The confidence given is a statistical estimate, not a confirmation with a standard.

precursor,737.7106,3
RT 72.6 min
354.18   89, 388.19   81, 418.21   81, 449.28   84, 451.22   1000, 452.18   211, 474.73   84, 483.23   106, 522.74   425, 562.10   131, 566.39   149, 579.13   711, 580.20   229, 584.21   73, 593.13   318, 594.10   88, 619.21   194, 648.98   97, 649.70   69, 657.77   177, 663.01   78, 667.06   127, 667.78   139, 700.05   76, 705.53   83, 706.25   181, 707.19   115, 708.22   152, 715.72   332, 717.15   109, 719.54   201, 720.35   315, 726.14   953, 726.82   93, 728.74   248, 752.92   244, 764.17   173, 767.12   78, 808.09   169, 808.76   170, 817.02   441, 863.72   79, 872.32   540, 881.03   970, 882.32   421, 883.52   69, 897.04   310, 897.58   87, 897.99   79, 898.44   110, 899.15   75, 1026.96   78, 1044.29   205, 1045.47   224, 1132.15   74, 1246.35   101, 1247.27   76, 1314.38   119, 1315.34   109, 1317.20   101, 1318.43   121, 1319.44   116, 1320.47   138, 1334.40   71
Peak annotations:
* 451.22 = y1
* 579.13 = y2
* 354.18 = y3 2+
* 764.17 = y4
* 483.23 = y6 2+
* 584.21 = y8 2+
* 1314.38 = y9
* 657.77 = y9 2+
* 562.10 = b2
* 663.01 = b3
* 897.04 = b5
* 1044.29 = b6
* 522.74 = b6 2+
* 566.39 = b7 2+
* 1246.35 = b8
* 667.06 = b9 2+
* 752.92 = b11 2+
* 817.02 = b12 2+
* 881.03 = b13 2+
* 717.15 = b4-NH3
* 452.18 = y1 13C
* 580.20 = y2 13C
* 1247.27 = b8 13C
* 1315.34 = y9 13C
Match: [TMTpro]-QETAYFSDSNGQQK[TMTpro] - 99%
PTMs: a TMTpro tag on the N-terminus and a TMTpro tag on K14 | Elemental formula: C83[13C]14H149N21[15N]4O33 | Mass error: -0.0 ppm | Explained intensity: 48% | Bonds covered: 11 of 13 | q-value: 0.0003 | Order taken from the database: Q1-E2, A4-Y5

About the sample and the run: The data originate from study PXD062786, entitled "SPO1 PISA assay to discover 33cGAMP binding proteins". Material from Bacillus phage SPO1 was analysed. Conditions of this sample: material: phage-infected cell lysate; extract: soluble protein after heat treatment (PISA); multiplexed conditions: buffer control, 3′3′-cGAMP 200 µM, 3′3′-cGG 200 µM; heat gradient 48–58 °C. Proteins were digested with trypsin. The instrument in this experiment was Orbitrap Eclipse; ions were fragmented by CID. Fragment masses are of low resolution, good to about 0.5 m/z.